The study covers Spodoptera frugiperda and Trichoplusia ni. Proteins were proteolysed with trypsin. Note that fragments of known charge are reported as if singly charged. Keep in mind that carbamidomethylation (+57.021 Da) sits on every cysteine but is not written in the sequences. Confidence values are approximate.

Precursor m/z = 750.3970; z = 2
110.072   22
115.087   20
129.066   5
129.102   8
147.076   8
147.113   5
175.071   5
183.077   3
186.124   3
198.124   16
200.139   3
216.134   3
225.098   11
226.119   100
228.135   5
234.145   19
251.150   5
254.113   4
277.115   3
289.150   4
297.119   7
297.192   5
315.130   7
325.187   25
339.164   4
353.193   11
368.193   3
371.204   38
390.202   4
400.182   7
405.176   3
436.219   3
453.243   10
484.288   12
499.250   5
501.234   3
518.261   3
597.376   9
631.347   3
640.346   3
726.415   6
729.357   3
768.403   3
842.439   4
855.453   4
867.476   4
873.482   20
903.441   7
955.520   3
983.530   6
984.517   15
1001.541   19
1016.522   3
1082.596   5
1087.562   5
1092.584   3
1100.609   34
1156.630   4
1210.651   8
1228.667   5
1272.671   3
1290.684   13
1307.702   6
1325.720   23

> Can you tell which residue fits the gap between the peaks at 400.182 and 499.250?
Difference 99.068, in line with valine (V) (residue mass 99.068).

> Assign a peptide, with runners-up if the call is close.
1. SSPQVQFELLHSK (confidence 99%)

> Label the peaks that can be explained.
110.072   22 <imm(H)>
115.087   20 <none>
129.066   5 <none>
129.102   8 <y1-H2O>
147.076   8 <a2>
147.113   5 <y1>
175.071   5 <b2>
183.077   3 <none>
186.124   3 <none>
198.124   16 <int(PQ-CO)>
200.139   3 <int(QV-CO)>
216.134   3 <y2-H2O>
225.098   11 <int(HS)>
226.119   100 <int(PQ)>
228.135   5 <int(QV)>
234.145   19 <y2>
251.150   5 <int(LH)>
254.113   4 <b3-H2O>
277.115   3 <none>
289.150   4 <none>
297.119   7 <none>
297.192   5 <none>
315.130   7 <none>
325.187   25 <int(PQV)>
339.164   4 <none>
353.193   11 <y3-H2O>
368.193   3 <none>
371.204   38 <y3>
390.202   4 <int(FEL)>
400.182   7 <b4>
405.176   3 <int(QFE)>
436.219   3 <none>
453.243   10 <int(PQVQ)>
484.288   12 <y4>
499.250   5 <b5>
501.234   3 <none>
518.261   3 <int(QFEL)>
597.376   9 <y5>
631.347   3 <none>
640.346   3 <none>
726.415   6 <y6>
729.357   3 <int(PQVQFE)>
768.403   3 <none>
842.439   4 <none>
855.453   4 <none>
867.476   4 <none>
873.482   20 <y7>
903.441   7 <none>
955.520   3 <none>
983.530   6 <y8-H2O>
984.517   15 <y8-NH3>
1001.541   19 <y8>
1016.522   3 <none>
1082.596   5 <y9-H2O>
1087.562   5 <none>
1092.584   3 <none>
1100.609   34 <y9>
1156.630   4 <none>
1210.651   8 <y10-H2O>
1228.667   5 <y10>
1272.671   3 <none>
1290.684   13 <none>
1307.702   6 <y11-H2O>
1325.720   23 <y11>

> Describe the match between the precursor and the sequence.
The calculated m/z comes out at 750.3963, for an error of +1.0 ppm.

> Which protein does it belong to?
AP-2 complex subunit alpha (LOC118269191, A0A2H1V2Z5, Spodoptera frugiperda), residues 517 to 529; it is shared, with other genes numbering 1.